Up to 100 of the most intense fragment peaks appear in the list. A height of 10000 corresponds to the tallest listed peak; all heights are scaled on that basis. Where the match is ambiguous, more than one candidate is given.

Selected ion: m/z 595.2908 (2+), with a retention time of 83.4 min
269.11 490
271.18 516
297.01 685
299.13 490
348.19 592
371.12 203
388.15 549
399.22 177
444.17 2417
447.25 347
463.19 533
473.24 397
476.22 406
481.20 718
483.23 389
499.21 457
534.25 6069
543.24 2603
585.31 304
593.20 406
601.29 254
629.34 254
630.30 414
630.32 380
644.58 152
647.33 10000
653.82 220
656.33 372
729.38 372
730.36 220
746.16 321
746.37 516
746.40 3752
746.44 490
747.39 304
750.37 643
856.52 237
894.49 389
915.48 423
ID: SPNFPDLANSK
Confidence: 60%
Other contenders: none
Fragment ions: 647.33: y6, 348.19: y3, 299.13: b3, 630.30: y6-17, 473.24: int(FPDL), 629.34: y6-18

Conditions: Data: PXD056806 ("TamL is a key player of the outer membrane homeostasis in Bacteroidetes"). Material from Flavobacterium johnsoniae was analysed. Sample conditions: medium: CYE medium. The protease here was trypsin. Data were collected on timsTOF Pro.